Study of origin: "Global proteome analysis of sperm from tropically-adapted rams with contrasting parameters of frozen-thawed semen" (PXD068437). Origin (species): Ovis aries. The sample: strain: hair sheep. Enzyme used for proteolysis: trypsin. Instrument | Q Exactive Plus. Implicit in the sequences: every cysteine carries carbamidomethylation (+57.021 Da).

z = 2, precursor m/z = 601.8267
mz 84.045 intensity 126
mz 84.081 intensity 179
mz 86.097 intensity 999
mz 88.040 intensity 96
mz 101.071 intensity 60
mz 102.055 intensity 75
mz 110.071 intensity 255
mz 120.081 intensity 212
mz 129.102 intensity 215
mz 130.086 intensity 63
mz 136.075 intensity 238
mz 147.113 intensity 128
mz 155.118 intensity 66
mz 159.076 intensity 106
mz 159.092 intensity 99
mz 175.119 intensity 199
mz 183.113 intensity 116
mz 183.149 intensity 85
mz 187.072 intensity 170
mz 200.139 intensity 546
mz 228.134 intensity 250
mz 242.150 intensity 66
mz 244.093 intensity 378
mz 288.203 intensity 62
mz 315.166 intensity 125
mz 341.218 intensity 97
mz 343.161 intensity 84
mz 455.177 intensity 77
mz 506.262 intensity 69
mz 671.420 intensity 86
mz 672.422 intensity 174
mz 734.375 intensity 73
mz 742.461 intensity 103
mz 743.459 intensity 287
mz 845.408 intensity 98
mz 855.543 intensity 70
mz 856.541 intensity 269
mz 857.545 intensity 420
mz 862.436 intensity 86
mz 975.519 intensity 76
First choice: NLIQEVDMIK
Estimated confidence: confident
Other candidates: none in contention
Elemental formula: C52H91N13O17S; Matched intensity: 46%; Protein's organism: Ovis aries; Precursor neutral mass: 1201.639 Da
Ion assignments:
mz 84.045 intensity 126 imm(E-H2O)
mz 84.081 intensity 179 imm(K-NH3)
mz 86.097 intensity 999 imm(L/I)
mz 88.040 intensity 96 imm(D)
mz 101.071 intensity 60 imm(Q)
mz 102.055 intensity 75 imm(E)
mz 110.071 intensity 255 ?
mz 120.081 intensity 212 ?
mz 129.102 intensity 215 y1-H2O
mz 130.086 intensity 63 y1-NH3
mz 136.075 intensity 238 ?
mz 147.113 intensity 128 y1
mz 155.118 intensity 66 ?
mz 159.076 intensity 106 ?
mz 159.092 intensity 99 ?
mz 175.119 intensity 199 ?
mz 183.113 intensity 116 ?
mz 183.149 intensity 85 ?
mz 187.072 intensity 170 ?
mz 200.139 intensity 546 a2
mz 228.134 intensity 250 b2
mz 242.150 intensity 66 ?
mz 244.093 intensity 378 ?
mz 288.203 intensity 62 ?
mz 315.166 intensity 125 ?
mz 341.218 intensity 97 b3
mz 343.161 intensity 84 ?
mz 455.177 intensity 77 ?
mz 506.262 intensity 69 y4
mz 671.420 intensity 86 ?
mz 672.422 intensity 174 ?
mz 734.375 intensity 73 y6
mz 742.461 intensity 103 ?
mz 743.459 intensity 287 ?
mz 845.408 intensity 98 y7-NH3
mz 855.543 intensity 70 ?
mz 856.541 intensity 269 ?
mz 857.545 intensity 420 ?
mz 862.436 intensity 86 y7
mz 975.519 intensity 76 y8